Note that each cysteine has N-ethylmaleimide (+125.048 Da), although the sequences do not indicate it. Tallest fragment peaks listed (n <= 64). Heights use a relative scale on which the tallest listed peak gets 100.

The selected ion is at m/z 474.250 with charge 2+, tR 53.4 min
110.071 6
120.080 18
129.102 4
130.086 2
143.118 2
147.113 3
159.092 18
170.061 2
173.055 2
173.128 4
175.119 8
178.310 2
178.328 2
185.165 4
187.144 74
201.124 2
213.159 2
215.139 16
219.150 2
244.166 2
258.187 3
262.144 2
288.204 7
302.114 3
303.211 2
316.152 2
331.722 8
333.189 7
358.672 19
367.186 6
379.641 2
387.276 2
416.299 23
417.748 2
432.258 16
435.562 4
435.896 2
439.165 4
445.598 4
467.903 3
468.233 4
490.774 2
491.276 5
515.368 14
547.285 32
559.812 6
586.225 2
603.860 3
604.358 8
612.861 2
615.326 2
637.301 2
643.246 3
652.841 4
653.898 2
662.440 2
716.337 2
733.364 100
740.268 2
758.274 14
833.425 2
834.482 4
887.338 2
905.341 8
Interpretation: TLWDVTGR
Assignment confidence: high
Other possibilities: none found
Molecular formula: C42H66N12O13 | Matched intensity: 59% | Backbone bonds with an ion: 5 of 7 | Observed mass: 946.485 Da | Order not fixed by the main ion series: T1-L2, T6-G7
Ion assignments: 159.092 -> Imm-W; 173.128 -> internal VT-CO; 175.119 -> y1; 187.144 -> a2; 201.124 -> internal VT; 215.139 -> b2; 302.114 -> internal WD; 316.152 -> internal DVT; 333.189 -> y3; 358.672 -> y6-NH3^2+; 367.186 -> y6^2+; 432.258 -> y4; 547.285 -> y5; 716.337 -> y6-NH3; 733.364 -> y6

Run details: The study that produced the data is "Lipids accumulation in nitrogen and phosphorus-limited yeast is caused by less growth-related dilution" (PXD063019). Species in the dataset: Yarrowia lipolytica and Rhodotorula toruloides. Experimental condition: strain: IFO0880; material: cells; method: label-free data-dependent acquisition, Orbitrap Fusion Lumos. Peptides were generated by digestion with trypsin. Fragmentation was carried out by HCD.